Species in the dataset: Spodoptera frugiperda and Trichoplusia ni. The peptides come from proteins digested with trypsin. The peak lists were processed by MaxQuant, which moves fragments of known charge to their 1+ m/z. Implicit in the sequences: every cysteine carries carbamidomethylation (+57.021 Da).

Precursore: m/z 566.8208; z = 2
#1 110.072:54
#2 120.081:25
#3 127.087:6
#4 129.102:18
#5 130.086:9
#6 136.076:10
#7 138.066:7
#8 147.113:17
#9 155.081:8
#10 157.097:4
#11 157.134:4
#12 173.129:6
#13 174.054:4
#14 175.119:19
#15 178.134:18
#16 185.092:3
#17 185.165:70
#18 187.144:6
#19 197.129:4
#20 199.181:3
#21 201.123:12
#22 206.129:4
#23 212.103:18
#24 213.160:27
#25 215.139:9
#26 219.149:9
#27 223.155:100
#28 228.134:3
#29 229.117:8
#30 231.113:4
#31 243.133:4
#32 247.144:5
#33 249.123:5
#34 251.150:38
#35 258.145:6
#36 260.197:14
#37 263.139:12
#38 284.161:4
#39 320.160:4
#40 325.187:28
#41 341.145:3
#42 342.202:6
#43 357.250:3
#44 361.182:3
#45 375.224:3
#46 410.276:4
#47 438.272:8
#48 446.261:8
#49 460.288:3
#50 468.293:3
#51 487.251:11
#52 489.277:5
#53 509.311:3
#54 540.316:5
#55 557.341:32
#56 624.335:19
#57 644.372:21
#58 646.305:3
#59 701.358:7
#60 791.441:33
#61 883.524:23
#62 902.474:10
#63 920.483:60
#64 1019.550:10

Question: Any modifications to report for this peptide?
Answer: None.

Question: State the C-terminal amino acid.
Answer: Arginine, symbol R.

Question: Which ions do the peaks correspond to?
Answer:
175.119	y1 +R
460.288	y4 +SVV
557.341	y5 +P
644.372	y6 +S
791.441	y7 +F
920.483	y8 +E
1019.550	y9 +V
213.160	b2 +IV
342.202	b3 +E
540.316	y5-NH3
902.474	y8-H2O
185.165	a2
284.161	internal-PSV
120.081	F immonium

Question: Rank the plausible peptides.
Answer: IVEFSPSVVR (confidence 0.99)

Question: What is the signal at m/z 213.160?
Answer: Identity of m/z 213.160: b2 - the first 2 residues (IV), charge 1+.

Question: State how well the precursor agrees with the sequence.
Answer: Calculated m/z: 566.8217; error: -1.6 ppm.

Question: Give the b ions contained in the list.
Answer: b2 and b3.